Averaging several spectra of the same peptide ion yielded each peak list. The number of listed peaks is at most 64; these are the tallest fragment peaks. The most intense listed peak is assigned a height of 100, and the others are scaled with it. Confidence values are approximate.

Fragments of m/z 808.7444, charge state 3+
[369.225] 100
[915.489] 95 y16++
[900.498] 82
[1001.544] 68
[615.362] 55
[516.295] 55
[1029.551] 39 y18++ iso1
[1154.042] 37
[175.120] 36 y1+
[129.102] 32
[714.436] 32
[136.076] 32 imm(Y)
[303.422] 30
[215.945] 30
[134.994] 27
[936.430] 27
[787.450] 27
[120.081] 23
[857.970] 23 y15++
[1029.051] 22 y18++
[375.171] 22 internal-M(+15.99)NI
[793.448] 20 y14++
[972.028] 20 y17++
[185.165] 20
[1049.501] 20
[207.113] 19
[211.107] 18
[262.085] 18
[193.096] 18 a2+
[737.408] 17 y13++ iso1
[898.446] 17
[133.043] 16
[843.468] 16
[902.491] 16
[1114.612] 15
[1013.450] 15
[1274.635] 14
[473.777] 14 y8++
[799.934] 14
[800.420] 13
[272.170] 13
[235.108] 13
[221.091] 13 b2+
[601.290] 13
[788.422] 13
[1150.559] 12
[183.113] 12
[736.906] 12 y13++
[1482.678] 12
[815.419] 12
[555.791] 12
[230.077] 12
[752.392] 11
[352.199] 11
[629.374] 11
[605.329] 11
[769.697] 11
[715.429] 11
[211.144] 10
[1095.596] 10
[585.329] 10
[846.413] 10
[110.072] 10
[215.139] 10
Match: GYM(+15.99)NIDELANLLDVSTQTVRR (0.90)
PTMs: oxidation on M3 | Elemental formula: C102H170N30O36S | Share of listed intensity explained: 26% | From protein: HTH-type transcriptional repressor CsqR (csqR, P32144) | Residues: 23-43 | Order taken from the database: G1-Y2, A9-D13, V14-R20

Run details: Sample: Escherichia coli. These are HCD spectra.